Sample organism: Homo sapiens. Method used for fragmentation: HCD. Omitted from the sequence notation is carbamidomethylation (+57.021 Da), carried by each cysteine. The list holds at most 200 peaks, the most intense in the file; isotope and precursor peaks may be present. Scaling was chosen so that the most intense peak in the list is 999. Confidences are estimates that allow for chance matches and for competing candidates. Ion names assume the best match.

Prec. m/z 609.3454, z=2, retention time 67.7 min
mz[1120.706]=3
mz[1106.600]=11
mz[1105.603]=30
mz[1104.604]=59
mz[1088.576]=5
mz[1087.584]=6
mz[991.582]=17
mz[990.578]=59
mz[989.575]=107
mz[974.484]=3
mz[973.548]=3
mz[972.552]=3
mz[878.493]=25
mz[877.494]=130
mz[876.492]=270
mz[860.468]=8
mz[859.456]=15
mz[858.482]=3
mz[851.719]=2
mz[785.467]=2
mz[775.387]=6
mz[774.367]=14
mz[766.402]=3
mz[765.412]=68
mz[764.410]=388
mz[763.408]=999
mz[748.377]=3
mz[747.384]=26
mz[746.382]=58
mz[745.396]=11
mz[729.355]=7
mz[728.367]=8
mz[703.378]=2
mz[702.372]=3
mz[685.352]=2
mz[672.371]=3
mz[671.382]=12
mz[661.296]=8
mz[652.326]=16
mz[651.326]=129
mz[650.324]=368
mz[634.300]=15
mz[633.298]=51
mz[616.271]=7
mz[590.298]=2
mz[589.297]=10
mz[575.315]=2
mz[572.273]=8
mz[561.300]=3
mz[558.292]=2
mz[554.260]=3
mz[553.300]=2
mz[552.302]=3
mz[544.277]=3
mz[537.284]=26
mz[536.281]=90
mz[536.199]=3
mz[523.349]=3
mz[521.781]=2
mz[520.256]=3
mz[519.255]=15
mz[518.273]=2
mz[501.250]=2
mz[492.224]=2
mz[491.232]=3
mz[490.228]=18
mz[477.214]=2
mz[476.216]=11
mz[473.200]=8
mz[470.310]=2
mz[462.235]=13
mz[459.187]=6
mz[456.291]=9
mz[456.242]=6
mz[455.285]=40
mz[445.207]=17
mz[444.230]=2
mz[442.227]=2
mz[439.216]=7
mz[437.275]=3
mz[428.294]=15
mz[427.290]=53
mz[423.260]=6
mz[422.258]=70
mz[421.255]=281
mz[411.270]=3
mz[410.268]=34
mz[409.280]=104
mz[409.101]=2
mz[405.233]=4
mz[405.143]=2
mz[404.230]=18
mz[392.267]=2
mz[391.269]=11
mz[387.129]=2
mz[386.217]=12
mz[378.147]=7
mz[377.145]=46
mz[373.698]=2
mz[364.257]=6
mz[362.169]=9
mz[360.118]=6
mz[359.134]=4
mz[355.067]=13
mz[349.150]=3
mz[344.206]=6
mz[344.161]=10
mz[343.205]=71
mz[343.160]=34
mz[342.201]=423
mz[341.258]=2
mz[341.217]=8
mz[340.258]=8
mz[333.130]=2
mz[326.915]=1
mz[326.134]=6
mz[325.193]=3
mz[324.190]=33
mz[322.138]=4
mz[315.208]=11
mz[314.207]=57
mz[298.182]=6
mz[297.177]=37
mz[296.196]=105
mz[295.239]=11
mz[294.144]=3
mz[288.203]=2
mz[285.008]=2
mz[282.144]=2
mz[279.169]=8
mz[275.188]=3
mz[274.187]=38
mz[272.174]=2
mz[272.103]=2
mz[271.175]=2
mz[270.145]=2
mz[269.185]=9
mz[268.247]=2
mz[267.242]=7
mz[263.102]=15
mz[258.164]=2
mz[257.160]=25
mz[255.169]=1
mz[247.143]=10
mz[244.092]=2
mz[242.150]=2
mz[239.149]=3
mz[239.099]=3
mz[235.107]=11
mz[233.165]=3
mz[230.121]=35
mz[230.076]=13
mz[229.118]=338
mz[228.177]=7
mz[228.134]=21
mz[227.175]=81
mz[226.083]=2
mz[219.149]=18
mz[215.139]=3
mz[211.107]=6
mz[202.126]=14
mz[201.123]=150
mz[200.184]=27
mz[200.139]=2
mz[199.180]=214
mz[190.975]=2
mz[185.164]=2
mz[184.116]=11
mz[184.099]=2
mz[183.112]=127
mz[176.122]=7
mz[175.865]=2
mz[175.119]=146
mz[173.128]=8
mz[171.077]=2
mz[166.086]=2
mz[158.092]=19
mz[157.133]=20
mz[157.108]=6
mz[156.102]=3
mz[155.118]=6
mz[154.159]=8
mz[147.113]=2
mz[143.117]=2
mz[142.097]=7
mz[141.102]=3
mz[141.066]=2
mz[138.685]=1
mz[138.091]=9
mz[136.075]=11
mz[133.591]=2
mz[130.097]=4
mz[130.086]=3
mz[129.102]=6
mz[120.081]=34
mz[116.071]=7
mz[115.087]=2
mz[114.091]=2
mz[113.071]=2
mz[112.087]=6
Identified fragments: 175.119 (y1 +R), 274.187 (y2 +V), 421.255 (y3 +F), 536.281 (y4 +D), 650.324 (y5 +N), 763.408 (y6 +L), 876.492 (y7 +I), 989.575 (y8 +L), 1104.604 (y9 +D), 229.118 (b2 +LD), 342.201 (b3 +L), 455.285 (b4 +I), 157.108 (y1-H2O), 158.092 (y1-NH3), 257.160 (y2-NH3), 404.230 (y3-NH3), 518.273 (y4-H2O), 519.255 (y4-NH3), 633.298 (y5-NH3), 745.396 (y6-H2O), 746.382 (y6-NH3), 373.698 (y6-NH3++), 858.482 (y7-H2O), 972.552 (y8-NH3), 1087.584 (y9-NH3), 211.107 (b2-H2O), 324.190 (b3-H2O), 437.275 (b4-H2O), 201.123 (a2), 314.207 (a3), 427.290 (a4), 199.180 (internal LI-CO), 200.139 (internal LN-CO), 219.149 (internal FV-CO), 227.175 (internal LI), 228.134 (internal LN), 230.076 (internal ND), 235.107 (internal DF-CO), 247.143 (internal FV), 263.102 (internal DF), 340.258 (internal LIL), 341.217 (internal ILN), 343.160 (internal LND), 362.169 (internal DFV), 377.145 (internal NDF), 456.242 (internal ILND), 476.216 (internal NDFV), 490.228 (internal LNDF), 112.087 (R-NH3 immonium), 120.081 (F immonium), 176.122 (y1 13C), 200.184 (internal LI-CO 13C), 202.126 (a2 13C), 228.177 (internal LI 13C), 230.121 (b2 13C), 258.164 (y2-NH3 13C), 275.188 (y2 13C), 315.208 (a3 13C), 325.193 (b3-H2O 13C), 341.258 (internal LIL 13C), 343.205 (b3 13C), 344.161 (internal LND 13C), 344.206 (b3 13C2), 378.147 (internal NDF 13C), 405.233 (y3-NH3 13C), 422.258 (y3 13C), 423.260 (y3 13C2), 428.294 (a4 13C), 456.291 (b4 13C), 491.232 (internal LNDF 13C), 520.256 (y4-NH3 13C), 537.284 (y4 13C), 634.300 (y5-NH3 13C), 651.326 (y5 13C), 652.326 (y5 13C2), 747.384 (y6-NH3 13C), 764.410 (y6 13C), 765.412 (y6 13C2), 877.494 (y7 13C), 878.493 (y7 13C2), 973.548 (y8-NH3 13C), 990.578 (y8 13C), 991.582 (y8 13C2), 1105.603 (y9 13C), 1106.600 (y9 13C2)
Possible sequences:
1) LDLILNDFVR (0.99)
PTMs: none; Calculated mass: 1216.6816 Da; Intensity explained: 86%; Bonds covered: 9 of 9; Protein: Lysine--tRNA ligase (KARS1, Q15046); Residues: 232-241; Measured neutral mass: 1216.676 Da; Stretches of unproven order: none